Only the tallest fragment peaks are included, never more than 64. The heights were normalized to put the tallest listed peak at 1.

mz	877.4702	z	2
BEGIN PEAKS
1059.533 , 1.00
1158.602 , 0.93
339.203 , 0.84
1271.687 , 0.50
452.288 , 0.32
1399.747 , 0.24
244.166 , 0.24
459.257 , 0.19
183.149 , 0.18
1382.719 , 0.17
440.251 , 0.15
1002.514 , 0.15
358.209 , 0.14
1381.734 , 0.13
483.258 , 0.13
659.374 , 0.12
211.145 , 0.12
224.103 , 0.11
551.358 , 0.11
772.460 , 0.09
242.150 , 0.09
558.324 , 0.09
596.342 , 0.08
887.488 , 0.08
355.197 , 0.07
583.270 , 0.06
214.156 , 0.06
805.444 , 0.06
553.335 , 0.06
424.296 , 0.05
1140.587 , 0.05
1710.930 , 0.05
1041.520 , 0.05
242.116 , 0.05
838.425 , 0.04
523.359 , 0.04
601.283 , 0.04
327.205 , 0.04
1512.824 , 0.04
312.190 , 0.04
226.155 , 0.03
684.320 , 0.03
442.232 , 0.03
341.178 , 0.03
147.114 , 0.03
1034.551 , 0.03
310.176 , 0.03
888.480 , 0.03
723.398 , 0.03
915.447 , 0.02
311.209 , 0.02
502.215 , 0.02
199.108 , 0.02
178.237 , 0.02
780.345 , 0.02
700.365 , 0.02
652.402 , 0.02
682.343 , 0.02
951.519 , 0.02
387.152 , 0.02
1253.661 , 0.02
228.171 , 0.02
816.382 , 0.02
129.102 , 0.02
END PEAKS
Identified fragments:
  147.114 y1 +K
  244.166 y2 +P
  358.209 y3 +N
  459.257 y4 +T
  558.324 y5 +V
  659.374 y6 +T
  772.460 y7 +L
  887.488 y8 +D
  1002.514 y9 +D
  1059.533 y10 +G
  1158.602 y11 +V
  1271.687 y12 +I
  1399.747 y13 +Q
  1512.824 y14 +I
  805.444 y15++ +P
  242.116 b2 +(carb)-TP
  355.197 b3 +I
  483.258 b4 +Q
  596.342 b5 +I
  129.102 y1-H2O
  226.155 y2-H2O
  442.232 y4-NH3
  1041.520 y10-H2O
  1140.587 y11-H2O
  1381.734 y13-H2O
  1382.719 y13-NH3
  224.103 b2-H2O
  327.205 a3
  183.149 int(PI-CO)
  211.145 int(PI)
  214.156 int(IQ-CO)
  242.150 int(IQ)
  339.203 int(PIQ)
  387.152 int(VGDD)
  452.288 int(PIQI)
  551.358 int(PIQIV)
Peptide call: (carb)-TPIQIVGDDLTVTNPK
Certainty: probable, 90%
Calculated monoisotopic mass: 1752.9258 Da
Explained intensity: 87%
Bond coverage: 15 of 15
Measured neutral mass: 1752.926 Da

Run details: Organisms in this study: Spodoptera frugiperda and Trichoplusia ni. Conditions of this sample: strain: High Five; material: cells; extract: tryptic peptides, high pH reversed-phase prefractionated; method: MaxQuant Andromeda peak list, HCD FTMS. Enzymatic digestion was performed using trypsin. Note that fragments of known charge are reported as if singly charged.